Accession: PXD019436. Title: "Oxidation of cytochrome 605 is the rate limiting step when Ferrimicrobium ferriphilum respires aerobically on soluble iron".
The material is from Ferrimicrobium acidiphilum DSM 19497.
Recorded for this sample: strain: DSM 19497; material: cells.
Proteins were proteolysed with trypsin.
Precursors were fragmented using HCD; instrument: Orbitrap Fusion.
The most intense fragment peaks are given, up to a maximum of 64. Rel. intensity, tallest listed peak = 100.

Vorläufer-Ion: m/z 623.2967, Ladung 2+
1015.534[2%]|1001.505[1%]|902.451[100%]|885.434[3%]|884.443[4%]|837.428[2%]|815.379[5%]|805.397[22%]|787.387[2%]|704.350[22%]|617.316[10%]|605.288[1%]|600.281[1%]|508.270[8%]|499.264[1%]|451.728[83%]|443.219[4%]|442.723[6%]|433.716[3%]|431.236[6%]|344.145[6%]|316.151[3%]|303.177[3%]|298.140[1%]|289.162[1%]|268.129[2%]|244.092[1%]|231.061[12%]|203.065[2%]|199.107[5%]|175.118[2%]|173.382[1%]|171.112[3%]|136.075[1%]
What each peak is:
y1	175.12
y2	303.18
y3	431.24
y4	617.32
y5	704.35
y6	805.40
y7	902.45
y7^2+	451.73
y8	1015.53
y8^2+	508.27
b2	231.06
b3	344.15
y6-18	787.39
y7-18	884.44
y7-18^2+	442.72
y7-17^2+	443.22
y8-18^2+	499.26
a2	203.07
a3	316.15
internal PT-28	171.11
internal PT	199.11
internal PTSWQ	600.28
Proposed sequence: DDLPTSWQQR
P(correct): 99%
Modifications: none | Elemental formula: C53H80N16O19 | Calculated mass: 1244.5786 Da | Precursor mass error: +0.2 ppm | Backbone bonds with an ion: 8 of 9 | Taxon: Ferrimicrobium acidiphilum | Neutral mass: 1244.579 Da | Order not shown by the fragments: none